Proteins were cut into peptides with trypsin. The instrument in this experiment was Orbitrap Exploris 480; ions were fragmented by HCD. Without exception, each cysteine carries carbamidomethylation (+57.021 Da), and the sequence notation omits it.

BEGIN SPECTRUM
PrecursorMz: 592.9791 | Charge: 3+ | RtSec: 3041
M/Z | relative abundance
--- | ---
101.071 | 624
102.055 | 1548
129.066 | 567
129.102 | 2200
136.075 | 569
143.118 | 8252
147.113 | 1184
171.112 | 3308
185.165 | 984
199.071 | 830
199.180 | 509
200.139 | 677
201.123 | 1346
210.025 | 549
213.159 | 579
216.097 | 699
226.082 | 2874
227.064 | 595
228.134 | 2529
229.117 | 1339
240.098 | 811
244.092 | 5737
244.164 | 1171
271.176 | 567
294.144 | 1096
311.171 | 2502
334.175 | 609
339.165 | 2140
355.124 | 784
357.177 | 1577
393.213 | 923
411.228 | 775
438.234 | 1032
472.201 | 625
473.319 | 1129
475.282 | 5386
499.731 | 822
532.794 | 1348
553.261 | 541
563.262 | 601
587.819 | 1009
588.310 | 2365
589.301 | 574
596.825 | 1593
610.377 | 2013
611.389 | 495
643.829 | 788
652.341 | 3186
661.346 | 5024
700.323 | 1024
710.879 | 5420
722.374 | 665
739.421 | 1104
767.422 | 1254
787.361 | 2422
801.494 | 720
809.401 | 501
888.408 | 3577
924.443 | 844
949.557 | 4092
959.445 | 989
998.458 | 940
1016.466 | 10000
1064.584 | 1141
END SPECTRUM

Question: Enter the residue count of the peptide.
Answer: 15 residues in total.

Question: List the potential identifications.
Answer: ENIVEQDPLEHGIRK
Confidence: 0.99

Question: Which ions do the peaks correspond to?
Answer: imm Q 101.07, a1 102.06, y1-H2O 129.10, y1 147.11, int IV-CO 185.17, y3-NH3^2 200.14, int VE-CO 201.12, int IV 213.16, a2 216.10, b2-H2O 226.08, b2-NH3 227.06, int VE 229.12, b2 244.09, b3-H2O 339.17, b3 357.18, b4-H2O 438.23, int VEQD 472.20, y4 473.32, y8^2 475.28, y9^2 532.79, y10-H2O^2 587.82, y10-NH3^2 588.31, y10^2 596.83, y5 610.38, y11-H2O^2 652.34, y11^2 661.35, y12^2 710.88, y6 739.42, y13^2 767.42, y8 949.56, y9 1064.58
Likely also present: AVGATSFDQYK, charge 2, m/z 593.79; its peaks: b2 171.11, b3 228.13, y4 553.26, y6 787.36, y7 888.41, y8 959.45, y9 1016.47